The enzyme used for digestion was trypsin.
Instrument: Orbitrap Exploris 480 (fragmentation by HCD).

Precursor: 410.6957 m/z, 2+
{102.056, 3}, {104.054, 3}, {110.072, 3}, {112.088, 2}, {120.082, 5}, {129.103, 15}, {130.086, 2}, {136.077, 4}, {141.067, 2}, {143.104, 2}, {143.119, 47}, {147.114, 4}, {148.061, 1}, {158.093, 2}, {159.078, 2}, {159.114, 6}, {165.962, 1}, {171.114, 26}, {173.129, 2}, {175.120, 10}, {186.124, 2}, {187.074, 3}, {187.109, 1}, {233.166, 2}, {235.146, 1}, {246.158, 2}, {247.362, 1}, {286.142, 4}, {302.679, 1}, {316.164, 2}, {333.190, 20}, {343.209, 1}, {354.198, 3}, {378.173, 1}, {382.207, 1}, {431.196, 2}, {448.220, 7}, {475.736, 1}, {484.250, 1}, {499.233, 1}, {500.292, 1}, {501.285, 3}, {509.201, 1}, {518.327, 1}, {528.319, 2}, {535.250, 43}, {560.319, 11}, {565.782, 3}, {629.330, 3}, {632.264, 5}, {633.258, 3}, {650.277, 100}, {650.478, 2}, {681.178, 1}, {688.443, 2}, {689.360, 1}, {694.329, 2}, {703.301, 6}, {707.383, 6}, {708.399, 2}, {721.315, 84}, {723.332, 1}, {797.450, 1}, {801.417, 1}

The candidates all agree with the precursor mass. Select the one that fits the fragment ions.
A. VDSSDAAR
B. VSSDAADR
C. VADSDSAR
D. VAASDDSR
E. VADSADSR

C, VADSDSAR. Matched b and y ions by option: 3 for A, 3 for B, 9 for C, 4 for D and 7 for E.

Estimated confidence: confident, 99%
Fragment annotation:
m/z 650.277: y6
m/z 721.315: y7
m/z 143.119: a2
m/z 535.250: y5
m/z 171.114: b2
m/z 333.190: y3
m/z 175.120: y1
m/z 448.220: y4
m/z 703.301: y7-H2O
m/z 632.264: y6-H2O
m/z 286.142: b3
m/z 187.074: internal AD
m/z 141.067: internal SA-H2O
m/z 159.078: internal SA
m/z 158.093: y1-NH3
m/z 246.158: y2
m/z 112.088: imm(R-NH3)
m/z 316.164: y3-NH3